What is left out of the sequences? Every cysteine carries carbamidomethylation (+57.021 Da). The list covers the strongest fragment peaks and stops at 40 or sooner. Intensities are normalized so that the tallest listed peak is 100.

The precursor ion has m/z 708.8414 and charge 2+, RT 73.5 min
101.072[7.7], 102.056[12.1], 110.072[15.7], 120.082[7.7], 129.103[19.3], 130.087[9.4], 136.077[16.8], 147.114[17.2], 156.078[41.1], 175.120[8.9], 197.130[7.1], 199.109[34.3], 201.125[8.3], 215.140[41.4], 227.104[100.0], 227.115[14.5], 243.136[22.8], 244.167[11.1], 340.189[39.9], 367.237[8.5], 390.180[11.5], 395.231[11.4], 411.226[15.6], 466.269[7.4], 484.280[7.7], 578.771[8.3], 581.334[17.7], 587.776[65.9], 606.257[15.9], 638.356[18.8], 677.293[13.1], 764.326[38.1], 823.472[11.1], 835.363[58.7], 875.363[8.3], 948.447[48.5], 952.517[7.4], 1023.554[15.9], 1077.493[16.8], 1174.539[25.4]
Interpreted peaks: y1 +H 156.08; y2 +A 227.12; y3 +Y 390.18; y5 +SE 606.26; y6 +A 677.29; y7 +S 764.33; y8 +A 835.36; y9 +I 948.45; y10 +Q[Deamidated] 1077.49; y11 +P 1174.54; y11++ 587.78; b2 +LE 243.14; b3 +P 340.19; y11-H2O++ 578.77; a2 215.14; int(EP-CO) 199.11; int(EP) 227.10; int(PQ[Deamidated]IA) 411.23; Imm-E 102.06; Imm-H 110.07; Imm-Y 136.08
Suggested sequence: LEPQ[Deamidated]IASASEYAH
Posterior probability: 99%
Modified residues: deamidation on Q4; Theoretical neutral mass: 1415.6569 Da; Precursor mass error: +8.0 ppm; Backbone bonds with an ion: 10 of 12; Protein match: Perilipin-3 (PLIN3, O60664); Residues: 85-97; Species: Homo sapiens; Measured neutral mass: 1415.668 Da; Residues the ladder does not order: L1-E2, S9-E10

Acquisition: Origin (species): Homo sapiens. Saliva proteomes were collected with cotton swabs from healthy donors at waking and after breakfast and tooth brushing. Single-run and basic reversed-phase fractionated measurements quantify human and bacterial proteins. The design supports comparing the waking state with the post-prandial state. Sample conditions: material: saliva; clinical group: healthy; fraction: 1. Spectra were acquired by HCD fragmentation.